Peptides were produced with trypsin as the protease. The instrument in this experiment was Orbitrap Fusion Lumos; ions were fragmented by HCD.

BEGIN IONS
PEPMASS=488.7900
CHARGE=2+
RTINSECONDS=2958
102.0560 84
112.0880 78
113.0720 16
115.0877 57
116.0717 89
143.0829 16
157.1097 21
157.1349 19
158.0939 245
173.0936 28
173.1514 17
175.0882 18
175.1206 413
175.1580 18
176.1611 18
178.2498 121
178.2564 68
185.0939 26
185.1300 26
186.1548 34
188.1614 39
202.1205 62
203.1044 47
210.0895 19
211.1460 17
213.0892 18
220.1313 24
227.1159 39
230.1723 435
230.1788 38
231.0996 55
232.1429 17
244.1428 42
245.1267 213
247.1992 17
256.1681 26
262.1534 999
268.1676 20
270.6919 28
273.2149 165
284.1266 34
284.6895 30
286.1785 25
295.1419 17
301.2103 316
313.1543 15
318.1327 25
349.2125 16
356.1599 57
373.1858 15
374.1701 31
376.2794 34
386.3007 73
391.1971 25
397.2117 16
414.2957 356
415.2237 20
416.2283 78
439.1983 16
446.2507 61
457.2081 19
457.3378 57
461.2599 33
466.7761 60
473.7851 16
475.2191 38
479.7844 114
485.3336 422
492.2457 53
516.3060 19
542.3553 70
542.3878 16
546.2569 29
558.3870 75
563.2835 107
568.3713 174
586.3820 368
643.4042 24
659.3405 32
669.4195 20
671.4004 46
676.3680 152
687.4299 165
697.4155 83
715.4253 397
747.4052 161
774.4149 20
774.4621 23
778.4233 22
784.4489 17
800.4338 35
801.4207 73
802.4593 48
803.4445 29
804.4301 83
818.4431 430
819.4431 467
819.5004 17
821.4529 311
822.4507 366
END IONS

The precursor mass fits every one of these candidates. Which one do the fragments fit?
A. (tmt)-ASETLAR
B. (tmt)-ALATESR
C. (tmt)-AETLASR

The answer is B, (tmt)-ALATESR. Series b and y, matched ions: 4 for A, 12 for B and 6 for C.

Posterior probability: 99%
Identified fragments: 262.1534 (y2); 230.1723 (intact tag); 485.3336 (b3); 175.1206 (y1); 715.4253 (b5); 586.3820 (b4); 414.2957 (b2); 301.2103 (b1); 158.0939 (y1-NH3); 245.1267 (y2-NH3); 568.3713 (b4-H2O); 687.4299 (a5); 273.2149 (a1); 676.3680 (y6); 479.7844 (precursor-H2O++); 563.2835 (y5); 102.0560 (imm(E)); 697.4155 (b5-H2O); 112.0880 (imm(R-NH3)); 558.3870 (a4); 386.3007 (a2); 457.3378 (a3); 231.0996 (int(TE)); 492.2457 (y4); 802.4593 (b6); 203.1044 (int(TE-CO)); 244.1428 (y2-H2O); 475.2191 (y4-NH3); 659.3405 (y6-NH3); 374.1701 (y3-NH3); 546.2569 (y5-NH3); 173.0936 (int(AT)); 185.1300 (int(LA)); 286.1785 (int(LAT)); 391.1971 (y3); 318.1327 (int(TES)); 774.4621 (a6); 157.1097 (y1-H2O); 268.1676 (int(LAT-H2O)); 415.2237 (int(LATE)); 157.1349 (int(LA-CO)); 213.0892 (int(TE-H2O)); 784.4489 (b6-H2O); 373.1858 (y3-H2O)